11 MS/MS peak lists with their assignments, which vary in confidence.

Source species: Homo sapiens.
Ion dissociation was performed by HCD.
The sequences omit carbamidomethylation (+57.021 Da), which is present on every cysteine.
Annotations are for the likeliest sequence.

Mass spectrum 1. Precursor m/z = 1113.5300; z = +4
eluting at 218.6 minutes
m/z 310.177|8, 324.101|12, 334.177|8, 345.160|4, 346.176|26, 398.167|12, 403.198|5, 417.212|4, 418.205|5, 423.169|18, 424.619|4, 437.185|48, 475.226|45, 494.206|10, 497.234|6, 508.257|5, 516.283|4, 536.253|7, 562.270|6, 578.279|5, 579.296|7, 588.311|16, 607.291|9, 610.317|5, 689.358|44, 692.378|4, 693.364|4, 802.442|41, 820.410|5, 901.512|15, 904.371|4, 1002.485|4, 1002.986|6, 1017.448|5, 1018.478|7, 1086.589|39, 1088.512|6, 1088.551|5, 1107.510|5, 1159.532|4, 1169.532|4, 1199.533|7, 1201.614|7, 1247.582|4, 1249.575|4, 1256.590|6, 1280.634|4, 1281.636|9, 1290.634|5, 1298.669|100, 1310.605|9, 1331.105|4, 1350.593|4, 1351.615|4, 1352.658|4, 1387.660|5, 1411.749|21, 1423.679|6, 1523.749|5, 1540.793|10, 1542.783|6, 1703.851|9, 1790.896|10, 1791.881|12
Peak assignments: 418.205 [y3]; 475.226 [y4]; 588.311 [y5]; 689.358 [y6]; 802.442 [y7]; 901.512 [y8]; 1086.589 [y10]; 1201.614 [y11]; 1298.669 [y12]; 1411.749 [y13]; 1540.793 [y14]; 1703.851 [y15]; 1790.896 [y16]; 1290.634 [y24++]; 1281.636 [y12-NH3]; 1351.615 [b11-NH3]; 324.101 [int CY]; 334.177 [int YVA]; 398.167 [int PDGQ]; 423.169 [int CYV]; 437.185 [int LCY]; 494.206 [int CYVA]; 497.234 [int PDGQV]; 536.253 [int LCYV]; 610.317 [int PDGQVI]
What it could be: {"KLCYVALDFEQ(+0.98)EMATAASSSSLEKSYELPDGQVITIGNER": "45%", "KLCYVALDFEQEMATAASSSSLEKSYELPDGQVITIGNER at M+1": "45%"}
Deamidation and a 13C precursor both add about 1 Da.

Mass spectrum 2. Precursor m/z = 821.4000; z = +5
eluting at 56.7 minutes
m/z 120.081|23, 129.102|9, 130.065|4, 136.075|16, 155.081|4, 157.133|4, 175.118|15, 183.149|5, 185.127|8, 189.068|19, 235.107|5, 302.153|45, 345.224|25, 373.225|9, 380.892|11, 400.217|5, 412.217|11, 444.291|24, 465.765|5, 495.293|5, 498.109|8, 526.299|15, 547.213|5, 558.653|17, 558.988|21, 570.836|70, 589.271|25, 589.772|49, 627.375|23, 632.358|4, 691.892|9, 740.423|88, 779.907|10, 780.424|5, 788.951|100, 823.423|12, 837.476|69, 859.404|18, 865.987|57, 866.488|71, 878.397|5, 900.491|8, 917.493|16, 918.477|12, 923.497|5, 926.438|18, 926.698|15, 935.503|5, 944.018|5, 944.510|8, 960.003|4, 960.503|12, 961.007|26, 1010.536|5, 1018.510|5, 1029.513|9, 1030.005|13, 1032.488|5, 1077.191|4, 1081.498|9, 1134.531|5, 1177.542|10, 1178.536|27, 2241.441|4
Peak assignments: 175.118 [y1]; 632.358 [y5]; 465.765 [y8++]; 570.836 [y10++]; 380.892 [y10+++]; 627.375 [y11++]; 691.892 [y12++]; 740.423 [y13++]; 788.951 [y14++]; 526.299 [y14+++]; 837.476 [y15++]; 558.653 [y15+++]; 865.987 [y16++]; 155.081 [int GP]; 157.133 [int LA-CO]; 185.127 [int LA]; 189.068 [int MG]; 302.153 [int MGL]; 120.081 [immonium F]; 136.075 [immonium Y]; 558.988 [y15+++ iso1]; 866.488 [y16++ iso1]
What it could be: {"SDVPCNYHLSYTCKMGLVSCGPPPELPLAQVFGRPR": "90%"}
Modifications: only the fixed ones
Order not shown by the fragments: S1-C20, P27-L28, A29-V31, F32-P35

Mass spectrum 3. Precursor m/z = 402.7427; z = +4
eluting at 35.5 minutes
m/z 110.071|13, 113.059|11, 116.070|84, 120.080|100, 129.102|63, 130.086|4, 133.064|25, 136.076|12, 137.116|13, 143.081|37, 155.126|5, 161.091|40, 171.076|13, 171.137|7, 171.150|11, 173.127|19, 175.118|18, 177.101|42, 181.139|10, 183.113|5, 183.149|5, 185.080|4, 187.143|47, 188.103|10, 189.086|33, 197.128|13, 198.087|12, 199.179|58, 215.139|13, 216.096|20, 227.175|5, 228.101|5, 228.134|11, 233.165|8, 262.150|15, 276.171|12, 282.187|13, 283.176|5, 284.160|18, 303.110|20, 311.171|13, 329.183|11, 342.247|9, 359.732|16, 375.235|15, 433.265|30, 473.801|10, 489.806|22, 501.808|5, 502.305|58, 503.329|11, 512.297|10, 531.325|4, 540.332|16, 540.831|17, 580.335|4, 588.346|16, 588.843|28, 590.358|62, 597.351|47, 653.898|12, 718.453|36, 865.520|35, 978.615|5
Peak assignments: 175.118 [y1]; 262.150 [y2]; 375.235 [y3]; 503.329 [y4]; 590.358 [y5]; 718.453 [y6]; 359.732 [y6++]; 865.520 [y7]; 433.265 [y7++]; 978.615 [y8]; 489.806 [y8++]; 540.332 [y9++]; 597.351 [y10++]; 653.898 [y11++]; 189.086 [b2]; 531.325 [y9-H2O++]; 588.346 [y10-H2O++]; 588.843 [y10-NH3++]; 171.076 [b2-H2O]; 284.160 [b3-H2O]; 161.091 [a2]; 187.143 [int TL-CO]; 188.103 [int NT-CO]; 197.128 [int TL-H2O]; 198.087 [int NT-H2O]; 199.179 [int LI-CO]; 215.139 [int TL]; 216.096 [int NT]; 227.175 [int LI]; 228.134 [int IN]; 276.171 [int FK]; 311.171 [int INT-H2O]; 329.183 [int INT]; 120.080 [immonium F]; 540.831 [y9++ iso1]
What it could be: {"STLINTLFKSKISR": "99%"}
Modifications: none
Order not shown by the fragments: S1-T2

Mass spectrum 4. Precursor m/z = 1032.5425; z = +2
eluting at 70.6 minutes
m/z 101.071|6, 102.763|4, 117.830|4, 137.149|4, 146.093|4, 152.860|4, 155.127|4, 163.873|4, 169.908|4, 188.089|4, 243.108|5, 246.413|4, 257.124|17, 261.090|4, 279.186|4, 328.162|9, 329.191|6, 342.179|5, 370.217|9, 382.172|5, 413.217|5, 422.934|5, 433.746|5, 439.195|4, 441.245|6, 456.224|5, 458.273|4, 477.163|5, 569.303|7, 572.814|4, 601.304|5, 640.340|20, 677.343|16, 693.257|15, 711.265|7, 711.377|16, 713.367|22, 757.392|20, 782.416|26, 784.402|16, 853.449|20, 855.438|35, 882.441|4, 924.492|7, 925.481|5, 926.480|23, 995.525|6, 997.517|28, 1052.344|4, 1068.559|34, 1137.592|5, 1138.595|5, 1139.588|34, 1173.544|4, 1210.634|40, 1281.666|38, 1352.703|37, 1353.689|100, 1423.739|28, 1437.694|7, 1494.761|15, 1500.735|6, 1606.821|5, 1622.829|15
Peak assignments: 784.402 [y9]; 855.438 [y10]; 926.480 [y11]; 997.517 [y12]; 1068.559 [y13]; 1139.588 [y14]; 1210.634 [y15]; 1281.666 [y16]; 1352.703 [y17]; 1423.739 [y18]; 1494.761 [y19]; 640.340 [b7]; 711.377 [b8]; 782.416 [b9]; 853.449 [b10]; 924.492 [b11]; 995.525 [b12]; 1137.592 [b14]; 569.303 [b14++]; 370.217 [int RAAA]; 1138.595 [b14 iso1]
What it could be: {"AQRAAAAAAAAAAAAASVGGTIPGP at M+1": "90%"}
Modifications: none
Order not shown by the fragments: A1-A6, S17-P25

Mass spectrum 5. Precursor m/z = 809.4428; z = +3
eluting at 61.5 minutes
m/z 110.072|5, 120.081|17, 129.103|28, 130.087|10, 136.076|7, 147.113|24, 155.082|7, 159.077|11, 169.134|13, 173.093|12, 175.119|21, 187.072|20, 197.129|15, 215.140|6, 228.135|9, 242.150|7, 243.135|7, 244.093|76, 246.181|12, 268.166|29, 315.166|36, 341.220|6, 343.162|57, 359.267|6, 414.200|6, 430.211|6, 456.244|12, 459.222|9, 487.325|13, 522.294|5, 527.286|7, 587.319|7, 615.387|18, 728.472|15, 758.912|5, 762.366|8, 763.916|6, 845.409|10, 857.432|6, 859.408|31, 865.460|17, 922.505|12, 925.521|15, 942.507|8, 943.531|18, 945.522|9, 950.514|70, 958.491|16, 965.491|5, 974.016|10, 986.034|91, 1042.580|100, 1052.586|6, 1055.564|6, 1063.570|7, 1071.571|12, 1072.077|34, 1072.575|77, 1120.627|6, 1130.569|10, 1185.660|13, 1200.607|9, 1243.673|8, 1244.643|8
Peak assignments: 758.912 [y14++]; 950.514 [y18++]; 986.034 [y19++]; 1042.580 [y20++]; 1120.627 [y22++]; 187.072 [b2]; 244.093 [b3]; 343.162 [b4]; 456.244 [b5]; 527.286 [b6]; 159.077 [a2]; 315.166 [a4]; 228.135 [int AGV]; 242.150 [int IAG]; 341.220 [int AGVI]; 136.076 [immonium Y]
What it could be: {"DAGVIAGLNVLRIIN(+0.98)EPTAAAIAY": "55%", "DAGVIAGLN(+0.98)VLRIINEPTAAAIAY": "30%", "other": "15%"}
Localization is not certain.

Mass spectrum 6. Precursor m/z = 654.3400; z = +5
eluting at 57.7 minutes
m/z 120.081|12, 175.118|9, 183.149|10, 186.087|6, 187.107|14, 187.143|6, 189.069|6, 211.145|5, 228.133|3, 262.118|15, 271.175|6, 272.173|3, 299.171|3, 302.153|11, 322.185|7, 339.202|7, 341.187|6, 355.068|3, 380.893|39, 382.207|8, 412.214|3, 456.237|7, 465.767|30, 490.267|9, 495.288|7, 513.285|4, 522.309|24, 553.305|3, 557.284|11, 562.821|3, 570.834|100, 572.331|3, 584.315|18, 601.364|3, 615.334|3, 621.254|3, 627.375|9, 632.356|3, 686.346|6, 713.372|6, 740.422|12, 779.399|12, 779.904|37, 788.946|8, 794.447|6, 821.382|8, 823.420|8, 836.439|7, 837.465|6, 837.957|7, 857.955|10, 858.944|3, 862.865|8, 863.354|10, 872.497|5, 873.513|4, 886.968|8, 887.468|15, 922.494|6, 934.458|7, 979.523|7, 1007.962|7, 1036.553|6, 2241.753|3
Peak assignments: 175.118 [y1]; 272.173 [y2]; 632.356 [y5]; 465.767 [y8++]; 522.309 [y9++]; 570.834 [y10++]; 380.893 [y10+++]; 627.375 [y11++]; 740.422 [y13++]; 788.946 [y14++]; 837.465 [y15++]; 1007.962 [b18++]; 615.334 [y5-NH3]; 183.149 [int LP-CO]; 187.107 [int VS]; 189.069 [int MG]; 211.145 [int LP]; 228.133 [int QV]; 299.171 [int AQV]; 302.153 [int MGL]; 120.081 [immonium F]
What it could be: {"HLSYTCKMGLVSCGPPPELPLAQVFGRPR": "90%"}
Modifications: only the fixed ones
Order not shown by the fragments: H1-G14, P17-E18, A22-V24, F25-R27

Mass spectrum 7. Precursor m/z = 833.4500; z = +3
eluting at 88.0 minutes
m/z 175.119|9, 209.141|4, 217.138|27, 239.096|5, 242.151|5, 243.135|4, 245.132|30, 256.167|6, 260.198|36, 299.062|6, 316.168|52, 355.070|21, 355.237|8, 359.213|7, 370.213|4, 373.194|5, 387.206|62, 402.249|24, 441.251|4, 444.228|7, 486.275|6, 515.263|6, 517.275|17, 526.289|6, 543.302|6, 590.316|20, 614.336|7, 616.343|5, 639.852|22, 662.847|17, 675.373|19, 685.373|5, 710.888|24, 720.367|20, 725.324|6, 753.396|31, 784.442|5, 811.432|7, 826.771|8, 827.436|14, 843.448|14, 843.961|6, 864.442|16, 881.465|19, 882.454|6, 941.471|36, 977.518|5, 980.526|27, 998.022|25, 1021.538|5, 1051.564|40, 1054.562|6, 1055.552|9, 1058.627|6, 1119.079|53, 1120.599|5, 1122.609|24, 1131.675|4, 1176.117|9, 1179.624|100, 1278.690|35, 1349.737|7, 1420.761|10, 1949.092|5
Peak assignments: 175.119 [y1]; 402.249 [y3]; 517.275 [y4]; 616.343 [y5]; 753.396 [y6]; 881.465 [y7]; 980.526 [y8]; 1051.564 [y9]; 526.289 [y9++]; 1122.609 [y10]; 1179.624 [y11]; 590.316 [y11++]; 1278.690 [y12]; 639.852 [y12++]; 1349.737 [y13]; 675.373 [y13++]; 1420.761 [y14]; 710.888 [y14++]; 864.442 [y7-NH3]; 827.436 [prec-H2O+++]; 217.138 [int ML-CO]; 242.151 [int AAV]; 245.132 [int ML]; 256.167 [int LAA]; 316.168 [int MLA]; 355.237 [int LAAV]; 387.206 [int MLAA]
What it could be: {"(+42.01)-LLSHGQRMLAAVGAAVQHVDNLR": "99%"}
Modifications: acetylation on the N-terminus
Order not shown by the fragments: L1-L9, N21-L22

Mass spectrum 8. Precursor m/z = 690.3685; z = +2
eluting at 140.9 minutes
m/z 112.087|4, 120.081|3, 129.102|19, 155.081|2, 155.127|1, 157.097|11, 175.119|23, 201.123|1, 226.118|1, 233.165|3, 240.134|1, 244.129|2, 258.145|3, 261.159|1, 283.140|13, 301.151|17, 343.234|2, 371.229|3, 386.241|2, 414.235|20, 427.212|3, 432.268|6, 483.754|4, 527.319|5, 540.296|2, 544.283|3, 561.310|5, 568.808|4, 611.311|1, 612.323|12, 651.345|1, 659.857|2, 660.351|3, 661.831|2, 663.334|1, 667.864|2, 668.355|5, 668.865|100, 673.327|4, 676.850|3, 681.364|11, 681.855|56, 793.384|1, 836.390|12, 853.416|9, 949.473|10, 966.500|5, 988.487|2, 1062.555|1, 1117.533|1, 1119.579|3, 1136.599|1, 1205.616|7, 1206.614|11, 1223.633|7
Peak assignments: 432.268 [y4]; 561.310 [y5]; 853.416 [y7]; 427.212 [y7++]; 966.500 [y8]; 483.754 [y8++]; 540.296 [y9++]; 1136.599 [y10]; 568.808 [y10++]; 1223.633 [y11]; 612.323 [y11++]; 157.097 [b1]; 244.129 [b2]; 301.151 [b3]; 414.235 [b4]; 527.319 [b5]; 1205.616 [b10]; 544.283 [y5-NH3]; 673.327 [y6-NH3]; 836.390 [y7-NH3]; 949.473 [y8-NH3]; 1062.555 [y9-NH3]; 1119.579 [y10-NH3]; 1206.614 [y11-NH3]; 226.118 [b2-H2O]; 283.140 [b3-H2O]; 129.102 [a1]; 386.241 [a4]; 681.364 [prec-H2O++]; 681.855 [prec-NH3++]; 240.134 [int SGL-H2O]; 258.145 [int SGL]; 371.229 [int SGLI]; 112.087 [immonium R-NH3]
What it could be: {"(+43.01)-ISGLIYEETRGV": "90%"}
Modifications: carbamylation on the N-terminus
Order not shown by the fragments: Y6-E7, T9-R10, G11-V12

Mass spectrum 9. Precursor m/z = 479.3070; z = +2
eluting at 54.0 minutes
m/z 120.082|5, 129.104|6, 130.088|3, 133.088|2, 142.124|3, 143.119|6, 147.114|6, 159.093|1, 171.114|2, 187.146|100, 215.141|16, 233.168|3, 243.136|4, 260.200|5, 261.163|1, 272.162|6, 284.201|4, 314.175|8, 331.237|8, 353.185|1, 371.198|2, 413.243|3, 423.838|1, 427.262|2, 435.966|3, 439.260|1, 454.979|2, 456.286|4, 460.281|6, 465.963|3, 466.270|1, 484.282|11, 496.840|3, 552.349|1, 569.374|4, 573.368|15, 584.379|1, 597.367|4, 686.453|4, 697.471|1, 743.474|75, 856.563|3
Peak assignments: 147.114 [y1]; 260.200 [y2]; 331.237 [y3]; 460.281 [y4]; 573.368 [y5]; 686.453 [y6]; 743.474 [y7]; 856.563 [y8]; 215.141 [b2]; 272.162 [b3]; 129.104 [y1-H2O]; 130.088 [y1-NH3]; 187.146 [a2]; 143.119 [int LG-CO]; 171.114 [int LG]; 243.136 [int LE]; 284.201 [int LGI]; 314.175 [int LEA]; 413.243 [int GILE]; 427.262 [int ILEA]
What it could be: {"TLGILEALK": "99%"}
Modifications: none
Order not shown by the fragments: none

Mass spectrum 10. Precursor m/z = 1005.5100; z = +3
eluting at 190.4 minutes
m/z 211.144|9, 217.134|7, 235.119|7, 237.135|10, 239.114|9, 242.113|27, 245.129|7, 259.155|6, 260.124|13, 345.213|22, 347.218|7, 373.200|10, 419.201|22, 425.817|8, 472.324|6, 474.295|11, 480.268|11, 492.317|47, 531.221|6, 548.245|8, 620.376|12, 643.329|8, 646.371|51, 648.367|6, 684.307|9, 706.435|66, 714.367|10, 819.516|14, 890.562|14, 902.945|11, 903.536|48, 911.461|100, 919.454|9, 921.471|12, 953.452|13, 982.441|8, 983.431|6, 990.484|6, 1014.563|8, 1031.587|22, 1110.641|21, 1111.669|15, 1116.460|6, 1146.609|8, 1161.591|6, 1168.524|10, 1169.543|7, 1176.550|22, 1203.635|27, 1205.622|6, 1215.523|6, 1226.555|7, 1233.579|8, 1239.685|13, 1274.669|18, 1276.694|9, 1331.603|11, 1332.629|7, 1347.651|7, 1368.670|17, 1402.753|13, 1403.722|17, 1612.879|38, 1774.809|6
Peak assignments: 646.371 [y6]; 919.454 [y9]; 1161.591 [y11]; 1274.669 [y12]; 1403.722 [y13]; 911.461 [y16++]; 902.945 [y16-NH3++]; 242.113 [b2-NH3]; 1176.550 [b20-NH3++]; 419.201 [int RFD]; 548.245 [int RFDE]
What it could be: {"(+43.01)-SKIENHEGVRRFDEILEASDGIMVAR": "60%", "other": "40%"}

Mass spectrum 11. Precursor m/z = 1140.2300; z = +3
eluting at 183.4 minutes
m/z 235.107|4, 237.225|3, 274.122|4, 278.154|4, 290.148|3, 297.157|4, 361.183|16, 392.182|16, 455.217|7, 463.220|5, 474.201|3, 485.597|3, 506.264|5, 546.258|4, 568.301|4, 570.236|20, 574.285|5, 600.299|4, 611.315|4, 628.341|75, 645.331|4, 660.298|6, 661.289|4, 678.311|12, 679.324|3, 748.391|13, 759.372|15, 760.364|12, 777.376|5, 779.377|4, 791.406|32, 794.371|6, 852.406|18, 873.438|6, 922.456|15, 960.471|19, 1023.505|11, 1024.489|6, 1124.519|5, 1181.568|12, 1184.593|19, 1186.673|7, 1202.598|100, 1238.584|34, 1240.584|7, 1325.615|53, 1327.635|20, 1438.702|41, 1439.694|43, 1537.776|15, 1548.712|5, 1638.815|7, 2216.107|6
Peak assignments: 290.148 [y2]; 361.183 [y3]; 628.341 [y6]; 791.406 [y7]; 922.456 [y8]; 1023.505 [y9]; 1181.568 [y11]; 1238.584 [y12]; 1325.615 [y13]; 1438.702 [y14]; 1537.776 [y15]; 1638.815 [y16]; 660.298 [b10++]; 611.315 [y6-NH3]; 1240.584 [b22-NH3++]; 235.107 [int YA]; 392.182 [int DLY]; 463.220 [int DLYA]; 1439.694 [y14 iso1]
What it could be: {"(+42.01)-M(+15.99)KCDVDIRKDLYANTVLSGGTTMYPGIADR": "90%"}
Modifications: acetylation on the N-terminus and oxidation on M1
Order not shown by the fragments: M1-D10, L11-N14, G20-T21, P25-I27, D29-R30